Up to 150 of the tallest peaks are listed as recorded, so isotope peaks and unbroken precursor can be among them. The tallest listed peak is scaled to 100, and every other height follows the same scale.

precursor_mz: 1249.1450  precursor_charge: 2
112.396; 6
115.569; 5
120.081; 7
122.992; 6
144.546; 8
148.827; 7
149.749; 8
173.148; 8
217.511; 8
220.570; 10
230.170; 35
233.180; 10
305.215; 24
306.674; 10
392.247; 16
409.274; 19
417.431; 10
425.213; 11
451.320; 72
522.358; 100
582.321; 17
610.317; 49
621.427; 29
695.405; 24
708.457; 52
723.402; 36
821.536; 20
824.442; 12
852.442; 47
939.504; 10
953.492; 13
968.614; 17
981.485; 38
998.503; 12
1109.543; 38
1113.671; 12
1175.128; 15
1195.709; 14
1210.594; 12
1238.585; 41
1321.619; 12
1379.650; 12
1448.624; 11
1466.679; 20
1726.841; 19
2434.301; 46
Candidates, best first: {"[TMTpro]-SW[Dioxidation]IEEQEM[Oxidation]GSFLSVAK[TMTpro]": 0.90}
Modified residues: a TMTpro tag on the N-terminus, dioxidation on W2, oxidation on M8 and a TMTpro tag on K16 | Formula: C98[13C]14H175N21[15N]4O36S | Precursor error: +2.0 ppm | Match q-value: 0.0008 | Source protein: Cytosol aminopeptidase (Lap3, Q9CPY7) | Residues: 238-253 | Taxon: Mus musculus | Residues the ladder does not order: M8-S10
Labelled peaks: 120.081: imm(F), 305.215: tag ion, 392.247: b1, 451.320: y1, 522.358: y2, 582.321: a2, 610.317: b2, 621.427: y3, 695.405: a3, 708.457: y4, 723.402: b3, 821.536: y5, 852.442: b4, 953.492: a5, 968.614: y6, 981.485: b5, 1109.543: b6, 1195.709: y9-64, 1210.594: a7, 1238.585: b7, 1321.619: b8-64

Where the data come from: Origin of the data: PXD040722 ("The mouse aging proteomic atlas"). The biological material was derived from Mus musculus. Conditions of this sample: strain: C57BL/6J; genotype: wild type; mixed in run: ages 6, 15, 24 and 30 months. Proteolysis: trypsin. Instrument: Orbitrap Fusion Lumos.